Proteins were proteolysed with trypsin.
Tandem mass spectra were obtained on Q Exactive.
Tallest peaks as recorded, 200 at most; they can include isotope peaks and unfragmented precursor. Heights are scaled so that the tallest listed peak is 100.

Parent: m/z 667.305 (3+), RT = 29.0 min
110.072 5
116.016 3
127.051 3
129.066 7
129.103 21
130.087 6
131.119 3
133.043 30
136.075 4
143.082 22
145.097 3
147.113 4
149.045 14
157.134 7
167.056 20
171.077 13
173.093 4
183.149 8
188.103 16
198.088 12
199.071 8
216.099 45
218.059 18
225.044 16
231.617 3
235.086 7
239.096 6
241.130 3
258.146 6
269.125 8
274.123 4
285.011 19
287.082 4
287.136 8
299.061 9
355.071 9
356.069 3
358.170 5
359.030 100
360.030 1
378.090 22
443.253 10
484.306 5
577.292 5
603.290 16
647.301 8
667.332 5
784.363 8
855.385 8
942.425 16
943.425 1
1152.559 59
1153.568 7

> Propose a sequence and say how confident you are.
NTAAIC(+57.02)GC(+57.02)PLSAHNQEEK
Estimated confidence: 99%

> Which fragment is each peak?
147.11: y1
647.30: y5
784.36: y6
855.39: y7
942.43: y8
1152.56: y10
216.10: b2
287.14: b3
358.17: b4
129.10: y1-H2O
130.09: y1-NH3
258.15: y2-H2O
198.09: b2-H2O
199.07: b2-NH3
269.13: b3-H2O
188.10: a2
378.09: int(C(+57.02)GC(+57.02))
110.07: imm(H)
133.04: imm(C(cam))
943.43: y8 isotope
1153.57: y10 isotope

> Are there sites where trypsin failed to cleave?
It has none.

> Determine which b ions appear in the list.
b2, b3 and b4.

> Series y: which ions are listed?
y1, y5, y6, y7, y8 and y10.

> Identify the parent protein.
Pyridine nucleotide-disulfide oxidoreductase (FUT82_17000, A0A0B7GSM5, Treponema phagedenis), residues 544 to 561.